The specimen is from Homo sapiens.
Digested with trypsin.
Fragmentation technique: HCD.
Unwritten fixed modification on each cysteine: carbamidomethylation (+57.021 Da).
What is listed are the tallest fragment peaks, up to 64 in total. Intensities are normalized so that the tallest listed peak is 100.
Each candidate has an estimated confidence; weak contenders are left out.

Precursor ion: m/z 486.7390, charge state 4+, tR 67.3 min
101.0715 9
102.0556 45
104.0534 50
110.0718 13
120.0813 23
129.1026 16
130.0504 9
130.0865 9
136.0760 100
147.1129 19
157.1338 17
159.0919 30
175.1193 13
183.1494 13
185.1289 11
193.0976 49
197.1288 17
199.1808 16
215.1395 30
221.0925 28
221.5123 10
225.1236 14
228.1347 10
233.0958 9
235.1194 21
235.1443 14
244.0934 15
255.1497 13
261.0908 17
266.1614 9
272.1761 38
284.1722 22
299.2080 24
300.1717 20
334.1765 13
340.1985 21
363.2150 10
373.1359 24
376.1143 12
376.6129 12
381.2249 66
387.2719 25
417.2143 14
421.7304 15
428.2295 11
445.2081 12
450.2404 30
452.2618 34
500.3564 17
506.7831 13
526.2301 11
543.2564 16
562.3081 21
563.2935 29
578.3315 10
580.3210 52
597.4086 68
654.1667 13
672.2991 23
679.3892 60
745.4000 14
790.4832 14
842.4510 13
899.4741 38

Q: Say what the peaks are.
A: 147.1129 y1 +K; 284.1722 y2 +H; 381.2249 y3 +P; 452.2618 y4 +A; 580.3210 y5 +Q; 679.3892 y6 +V; 340.1985 y6^2+; 842.4510 y7 +Y; 421.7304 y7^2+; 899.4741 y8 +G; 450.2404 y8^2+; 506.7831 y9^2+ +L; 300.1717 b2 +WI; 428.2295 b3 +Q; 543.2564 b4 +D; 672.2991 b5 +E; 129.1026 y1-18; 130.0865 y1-17; 266.1614 y2-18; 363.2150 y3-18; 563.2935 y5-17; 526.2301 b4-17; 272.1761 a2; 193.0976 internal-GY-28; 221.0925 internal-GY; 228.1347 internal-VQ; 233.0958 internal-EM-28; 235.1194 internal-PH; 244.0934 internal-QD; 261.0908 internal-EM; 334.1765 internal-LGY; 373.1359 internal-QDE; 101.0715 imm(Q); 102.0556 imm(E); 104.0534 imm(M); 110.0718 imm(H); 136.0760 imm(Y); 159.0919 imm(W)

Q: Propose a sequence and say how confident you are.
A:
* WIQDEMELGYVQAPHK (prob. 0.99)

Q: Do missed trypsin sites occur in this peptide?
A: Zero.

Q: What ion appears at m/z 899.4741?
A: The peak at m/z 899.4741 is the ion y8, which here means the last 8 residues (GYVQAPHK), charge 1+.

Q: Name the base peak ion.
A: The peak at m/z 136.0760 belongs to imm(Y), i.e. the immonium ion of tyrosine.

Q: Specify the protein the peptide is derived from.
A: Protein-arginine deiminase type-3 (PADI3, Q9ULW8), residues 347 to 362.